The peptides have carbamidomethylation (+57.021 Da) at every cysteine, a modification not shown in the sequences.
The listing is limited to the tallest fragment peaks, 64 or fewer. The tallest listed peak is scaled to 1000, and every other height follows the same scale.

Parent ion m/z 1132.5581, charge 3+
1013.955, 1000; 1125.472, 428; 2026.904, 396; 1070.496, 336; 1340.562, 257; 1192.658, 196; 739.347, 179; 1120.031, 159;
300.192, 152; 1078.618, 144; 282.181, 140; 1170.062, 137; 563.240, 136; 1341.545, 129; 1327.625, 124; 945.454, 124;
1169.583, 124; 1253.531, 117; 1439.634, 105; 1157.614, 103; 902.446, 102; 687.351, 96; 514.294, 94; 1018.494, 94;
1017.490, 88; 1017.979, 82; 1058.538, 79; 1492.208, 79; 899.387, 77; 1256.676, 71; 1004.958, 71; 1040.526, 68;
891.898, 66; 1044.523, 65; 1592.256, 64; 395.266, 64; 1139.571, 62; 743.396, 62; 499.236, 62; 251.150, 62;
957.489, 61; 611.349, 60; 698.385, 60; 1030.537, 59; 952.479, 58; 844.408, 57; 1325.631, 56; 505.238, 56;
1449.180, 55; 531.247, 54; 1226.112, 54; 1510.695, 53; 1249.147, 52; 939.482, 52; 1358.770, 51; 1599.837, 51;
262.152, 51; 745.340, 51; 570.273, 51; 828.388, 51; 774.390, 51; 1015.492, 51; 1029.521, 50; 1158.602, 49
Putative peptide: IVSLSNESDIVVIPFGGGTAVSGAPECPHNESR
Estimated probability: 99%
Lower-ranked matches: none in contention
Modified residues: only the fixed ones | Molecular formula: C145H231N41O51S | Monoisotopic mass: 3394.6463 Da | Matched intensity: 65% | Bonds covered: 19 of 32 | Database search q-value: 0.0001 | Protein match: Alkylglycerone-phosphate synthase (PSYICH_LOCUS12517, A0A9P0GDG5) | Protein positions: 160-192 | Organism: Psylliodes chrysocephalus | Neutral mass: 3394.652 Da
Peaks accounted for: 1013.955: y20^2+ | 1125.472: y9 | 2026.904: y20 | 1070.496: y21^2+ | 1340.562: y12 | 739.347: y6 | 1120.031: y22^2+ | 300.192: b3 | 282.181: b3-H2O | 563.240: y9^2+ | 945.454: b9 | 1169.583: y23^2+ | 1253.531: y11 | 1439.634: y13 | 1157.614: b11 | 1058.538: b10 | 1492.208: y29^2+ | 899.387: y7 | 1256.676: b12 | 1004.958: y20-H2O^2+ | 1040.526: b10-H2O | 891.898: y18^2+ | 1592.256: y31^2+ | 395.266: b4-H2O | 743.396: b7 | 1030.537: a10 | 505.238: y4 | 1226.112: y24^2+ | 1510.695: y14 | 262.152: y2

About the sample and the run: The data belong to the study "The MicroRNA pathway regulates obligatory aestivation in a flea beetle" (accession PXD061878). Organism: Psylliodes chrysocephalus. Recorded for this sample: material: whole body, adult females (pool of 4). Digestion of the proteins employed trypsin. Which instrument and fragmentation? Q Exactive and HCD.